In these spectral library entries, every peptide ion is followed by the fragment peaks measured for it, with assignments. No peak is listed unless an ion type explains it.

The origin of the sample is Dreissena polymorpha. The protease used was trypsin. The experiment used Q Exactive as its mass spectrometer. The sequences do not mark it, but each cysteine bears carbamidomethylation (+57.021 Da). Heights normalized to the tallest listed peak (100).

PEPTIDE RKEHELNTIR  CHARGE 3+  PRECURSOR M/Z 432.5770
<peaks>
102.056 -> I=15 (Imm-E)
110.072 -> I=100 (Imm-H)
112.087 -> I=13 (Imm-R-NH3)
175.119 -> I=82 (y1)
276.157 -> I=73 (b4²⁺)
340.676 -> I=22 (b5²⁺)
397.220 -> I=17 (b6²⁺)
414.246 -> I=20 (b3)
426.905 -> I=22 (prec-NH3³⁺)
503.292 -> I=65 (y4)
551.308 -> I=13 (b4)
616.376 -> I=63 (y5)
745.418 -> I=20 (y6)
</peaks>
Match probability: 0.99

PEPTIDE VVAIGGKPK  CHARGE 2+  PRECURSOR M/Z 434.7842
<peaks>
70.066 -> I=14 (Imm-P)
72.081 -> I=74 (Imm-V)
84.081 -> I=14 (Imm-K-NH3)
86.097 -> I=16 (Imm-L/I)
129.102 -> I=63 (y1-H2O)
130.086 -> I=6 (y1-NH3)
143.118 -> I=2 (internal-VA-CO)
147.113 -> I=9 (y1)
157.134 -> I=16 (internal-AI-CO)
171.113 -> I=3 (internal-VA)
171.149 -> I=100 (a2)
185.128 -> I=6 (internal-AI)
186.124 -> I=16 (internal-GK)
199.144 -> I=56 (b2)
226.155 -> I=6 (y2-H2O)
243.145 -> I=23 (internal-GGK)
244.167 -> I=20 (y2)
270.181 -> I=23 (b3)
300.198 -> I=2 (y6²⁺)
335.719 -> I=2 (y7²⁺)
356.229 -> I=6 (internal-IGGK)
372.261 -> I=2 (y3)
486.303 -> I=41 (y5)
599.388 -> I=19 (y6)
670.424 -> I=46 (y7)
</peaks>
Match probability: 0.99

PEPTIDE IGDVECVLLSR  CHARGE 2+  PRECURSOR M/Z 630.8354
<peaks>
102.055 -> I=10 (Imm-E)
112.087 -> I=3 (Imm-R-NH3)
133.043 -> I=11 (Imm-C(cam))
143.117 -> I=9 (a2)
171.112 -> I=24 (b2)
173.128 -> I=4 (internal-LS-CO)
175.119 -> I=39 (y1)
185.164 -> I=8 (internal-VL-CO)
187.107 -> I=33 (internal-DV-CO)
199.180 -> I=15 (internal-LL-CO)
201.123 -> I=11 (internal-LS)
213.158 -> I=4 (internal-VL)
215.102 -> I=8 (internal-DV)
227.175 -> I=8 (internal-LL)
229.118 -> I=5 (internal-VE)
245.124 -> I=8 (y2-NH3)
260.104 -> I=3 (internal-CV)
262.151 -> I=25 (y2)
272.124 -> I=10 (internal-GDV)
286.139 -> I=85 (b3)
358.210 -> I=3 (y3-NH3)
371.138 -> I=4 (internal-VEC-H2O)
375.235 -> I=29 (y3)
389.150 -> I=8 (internal-VEC)
401.167 -> I=8 (internal-GDVE)
488.317 -> I=35 (y4)
587.389 -> I=27 (y5)
747.417 -> I=72 (y6)
858.450 -> I=15 (y7-H2O)
876.461 -> I=100 (y7)
975.524 -> I=35 (y8)
1090.552 -> I=29 (y9)
1147.575 -> I=80 (y10)
</peaks>
Match probability: 0.99